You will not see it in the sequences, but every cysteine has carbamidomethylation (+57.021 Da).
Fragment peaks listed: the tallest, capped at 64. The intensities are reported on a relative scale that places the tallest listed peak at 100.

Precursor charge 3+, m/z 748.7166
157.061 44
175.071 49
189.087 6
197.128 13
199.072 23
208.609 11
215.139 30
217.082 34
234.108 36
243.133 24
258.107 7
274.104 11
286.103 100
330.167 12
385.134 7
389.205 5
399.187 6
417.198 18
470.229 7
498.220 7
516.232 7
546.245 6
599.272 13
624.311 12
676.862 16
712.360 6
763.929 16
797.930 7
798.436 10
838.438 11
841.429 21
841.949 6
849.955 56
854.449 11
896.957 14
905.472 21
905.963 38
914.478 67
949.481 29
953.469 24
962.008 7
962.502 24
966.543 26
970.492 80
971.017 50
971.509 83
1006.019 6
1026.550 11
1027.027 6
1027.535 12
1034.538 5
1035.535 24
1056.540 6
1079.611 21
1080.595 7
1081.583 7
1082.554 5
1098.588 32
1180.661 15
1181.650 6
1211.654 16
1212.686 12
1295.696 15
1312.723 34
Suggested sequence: SSELEGDTITLKPRPSADLTN
Certainty: 99%
Chemical formula: C94H158N26O37
Intensity explained: 73%
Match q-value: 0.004
Measured neutral mass: 2243.128 Da
Peptide ends: one end was not made by the enzyme
Residues the ladder does not order: G6-D7, T8-I9, P13-D18
Fragment assignments:
157.061 44 b(2)-H2O
175.071 49 b(2)
189.087 6 ?
197.128 13 TI-H2O internal
199.072 23 ?
208.609 11 ?
215.139 30 TI internal
217.082 34 y(2)-NH3
234.108 36 y(2)
243.133 24 EL internal
258.107 7 ?
274.104 11 GDT internal
286.103 100 b(3)-H2O
330.167 12 y(3)-NH3
385.134 7 ?
389.205 5 a(4)
399.187 6 b(4)-H2O
417.198 18 b(4)
470.229 7 ?
498.220 7 ?
516.232 7 y(5)-NH3
546.245 6 b(5)
599.272 13 ?
624.311 12 PRPSAD internal
676.862 16 ?
712.360 6 ?
763.929 16 y(14)^2
797.930 7 ?
798.436 10 ?
838.438 11 ?
841.429 21 y(16)-NH3^2
841.949 6 ?
849.955 56 y(16)^2
854.449 11 ?
896.957 14 ?
905.472 21 y(17)-H2O^2
905.963 38 y(17)-NH3^2
914.478 67 y(17)^2
949.481 29 b(18)^2
953.469 24 y(9)-NH3
962.008 7 y(18)-H2O^2
962.502 24 y(18)-NH3^2
966.543 26 ?
970.492 80 y(9)
971.017 50 y(18)^2
971.509 83 ?
1006.019 6 b(19)^2
1026.550 11 ?
1027.027 6 y(19)-NH3^2
1027.535 12 y(19)-NH3^2 13C
1034.538 5 ?
1035.535 24 y(19)^2
1056.540 6 b(20)^2
1079.611 21 ?
1080.595 7 ?
1081.583 7 ?
1082.554 5 ?
1098.588 32 y(10)
1180.661 15 ?
1181.650 6 ?
1211.654 16 y(11)
1212.686 12 ?
1295.696 15 y(12)-NH3
1312.723 34 y(12)

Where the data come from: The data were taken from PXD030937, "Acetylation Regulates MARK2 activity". The sample originates from Homo sapiens. The sample: strain: 293A; material: immunopurified MARK2 gel band from transfected cells; genotype: MARK2-K82R (kinase inactive) overexpression. Enzyme used for proteolysis: trypsin. Spectra from Q Exactive HF, fragmentation method HCD.